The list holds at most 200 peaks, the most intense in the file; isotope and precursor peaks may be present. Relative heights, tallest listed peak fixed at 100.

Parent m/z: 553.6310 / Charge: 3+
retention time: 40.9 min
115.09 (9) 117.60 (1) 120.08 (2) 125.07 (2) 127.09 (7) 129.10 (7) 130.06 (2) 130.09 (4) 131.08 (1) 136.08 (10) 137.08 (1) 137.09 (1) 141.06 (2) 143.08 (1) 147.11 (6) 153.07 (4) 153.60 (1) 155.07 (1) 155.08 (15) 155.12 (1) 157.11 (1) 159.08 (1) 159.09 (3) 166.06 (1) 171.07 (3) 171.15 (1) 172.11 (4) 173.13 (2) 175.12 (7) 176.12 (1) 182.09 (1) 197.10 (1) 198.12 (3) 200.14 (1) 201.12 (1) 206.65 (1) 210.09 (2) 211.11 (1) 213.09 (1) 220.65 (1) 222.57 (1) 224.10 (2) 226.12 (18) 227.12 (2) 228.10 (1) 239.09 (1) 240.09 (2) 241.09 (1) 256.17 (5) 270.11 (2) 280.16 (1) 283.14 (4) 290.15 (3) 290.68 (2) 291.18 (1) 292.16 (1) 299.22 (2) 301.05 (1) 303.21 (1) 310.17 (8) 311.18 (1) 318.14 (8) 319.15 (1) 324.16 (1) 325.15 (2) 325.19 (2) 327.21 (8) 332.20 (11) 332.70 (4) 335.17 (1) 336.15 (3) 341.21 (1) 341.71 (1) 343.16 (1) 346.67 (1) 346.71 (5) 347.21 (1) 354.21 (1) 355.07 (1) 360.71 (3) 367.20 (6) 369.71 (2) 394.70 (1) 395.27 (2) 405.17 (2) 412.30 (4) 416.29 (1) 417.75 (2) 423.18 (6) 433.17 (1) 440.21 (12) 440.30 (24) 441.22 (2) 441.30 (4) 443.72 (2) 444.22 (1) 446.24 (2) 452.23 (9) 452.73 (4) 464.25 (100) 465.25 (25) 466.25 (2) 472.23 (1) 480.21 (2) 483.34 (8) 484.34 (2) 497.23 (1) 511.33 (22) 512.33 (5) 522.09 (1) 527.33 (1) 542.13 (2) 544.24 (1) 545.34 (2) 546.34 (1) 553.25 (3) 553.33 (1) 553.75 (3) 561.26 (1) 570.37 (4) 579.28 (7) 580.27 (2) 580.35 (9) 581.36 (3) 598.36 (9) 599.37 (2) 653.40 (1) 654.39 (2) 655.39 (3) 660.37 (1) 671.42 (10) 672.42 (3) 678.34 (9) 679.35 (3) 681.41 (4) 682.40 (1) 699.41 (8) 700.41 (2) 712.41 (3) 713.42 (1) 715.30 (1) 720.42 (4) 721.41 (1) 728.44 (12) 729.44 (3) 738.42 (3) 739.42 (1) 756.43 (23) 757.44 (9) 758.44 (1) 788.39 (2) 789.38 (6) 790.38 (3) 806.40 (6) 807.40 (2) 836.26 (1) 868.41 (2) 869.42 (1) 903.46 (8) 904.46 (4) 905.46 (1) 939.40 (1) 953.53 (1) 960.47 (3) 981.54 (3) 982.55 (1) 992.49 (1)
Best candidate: RGLIASTGPQVDPGYK
Confidence in the match: 99%
PTMs: none; Theoretical neutral mass: 1657.8788 Da; Precursor mass error: -4.6 ppm; Protein match: Putative dCTP deaminase (NITMOv2_3786, A0A0K2GHR9); Measured neutral mass: 1657.871 Da
Explained peaks: 127.09 GP-28 internal | 129.10 y1-18 | 130.09 y1-17 | 131.08 AS-28 internal | 136.08 Imm-Y | 137.08 Imm-Y iso1 | 141.06 AS-18 internal | 147.11 y1 | 155.08 GP internal | 159.08 AS internal | 197.10 b2-17 | 198.12 PQ-28 internal | 213.09 DP internal | 220.65 b4^2 | 226.12 PQ internal | 227.12 PQ internal iso1 | 256.17 b5^2 | 270.11 DPG internal | 283.14 GPQ internal | 290.68 b6-18^2 | 291.18 b6-18^2 iso1 | 292.16 y2-18 | 299.22 a3 | 310.17 y2 | 311.18 y2 iso1 | 318.14 PGY internal | 319.15 PGY internal iso1 | 325.19 PQV internal | 327.21 b3 | 341.21 b7-18^2 | 341.71 b7-18^2 iso1 | 343.16 QVD internal | 367.20 y3 | 369.71 b8-18^2 | 394.70 y7-18^2 | 412.30 a4 | 433.17 DPGY internal | 440.21 PQVD internal | 440.30 b4 | 441.22 PQVD internal iso1 | 441.30 b4 iso1 | 443.72 y8-17^2 | 444.22 y8-17^2 iso1 | 446.24 y4-18 | 452.23 y8^2 | 452.73 y8^2 iso1 | 464.25 y4 | 465.25 y4 iso1 | 466.25 y4 iso2 | 472.23 y9-17^2 | 483.34 a5 | 484.34 a5 iso1 | 511.33 b5 | 512.33 b5 iso1 | 561.26 y5-18 | 570.37 a6 | 579.28 y5 | 580.35 b6-18 | 581.36 b6-18 iso1 | 598.36 b6 | 599.37 b6 iso1 | 671.42 a7 | 672.42 a7 iso1 | 678.34 y6 | 679.35 y6 iso1 | 681.41 b7-18 | 682.40 b7-18 iso1 | 699.41 b7 | 700.41 b7 iso1 | 728.44 a8 | 729.44 a8 iso1 | 738.42 b8-18 | 756.43 b8 | 757.44 b8 iso1 | 758.44 b8 iso2 | 788.39 y7-18 | 789.38 y7-17 | 790.38 y7-17 iso1 | 806.40 y7 | 903.46 y8 | 904.46 y8 iso1 | 905.46 y8 iso2 | 960.47 y9 | 981.54 b10 | 982.55 b10 iso1

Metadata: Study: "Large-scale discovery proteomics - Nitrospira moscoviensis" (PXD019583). Organism: Nitrospira moscoviensis. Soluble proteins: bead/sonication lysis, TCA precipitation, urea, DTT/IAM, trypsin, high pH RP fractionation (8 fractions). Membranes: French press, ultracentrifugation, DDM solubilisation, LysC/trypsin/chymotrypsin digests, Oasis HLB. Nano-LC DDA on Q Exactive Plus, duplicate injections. Sample details: run type: fraction series; strain: M-1; genome: NZ_CP011801.1; material: cells; medium: NOB mineral salts medium with nitrite; setting: membrane bioreactor, steady state; extract: soluble protein fraction, high pH reversed-phase fractionated; fraction: high pH fraction 4. The protease here was trypsin.